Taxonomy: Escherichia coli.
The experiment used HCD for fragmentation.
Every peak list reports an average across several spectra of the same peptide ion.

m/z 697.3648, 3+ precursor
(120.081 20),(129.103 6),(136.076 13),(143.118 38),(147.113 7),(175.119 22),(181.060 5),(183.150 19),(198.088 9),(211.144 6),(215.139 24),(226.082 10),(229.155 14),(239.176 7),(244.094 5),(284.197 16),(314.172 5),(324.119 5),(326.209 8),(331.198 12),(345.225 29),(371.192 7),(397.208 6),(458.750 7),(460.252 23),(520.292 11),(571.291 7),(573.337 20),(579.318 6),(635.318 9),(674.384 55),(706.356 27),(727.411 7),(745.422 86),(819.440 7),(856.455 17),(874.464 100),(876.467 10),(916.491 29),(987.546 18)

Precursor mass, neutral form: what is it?
Take the m/z, subtract 1.00728, multiply what remains by 3, and you get 2089.073 Da.

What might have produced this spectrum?
#1 DLM(+15.99)DKEGKGLIEATLDAVR - 0.99

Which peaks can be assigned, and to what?
175.119 y1, 345.225 y3, 460.252 y4, 573.337 y5, 674.384 y6, 745.422 y7, 874.464 y8, 987.546 y9, 727.411 y7-H2O, 856.455 y8-H2O, 215.139 internal-TL, 284.197 internal-GLI, 314.172 internal-IEA

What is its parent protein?
Multidrug efflux pump subunit AcrB (acrB, P31224), residues 951 to 969.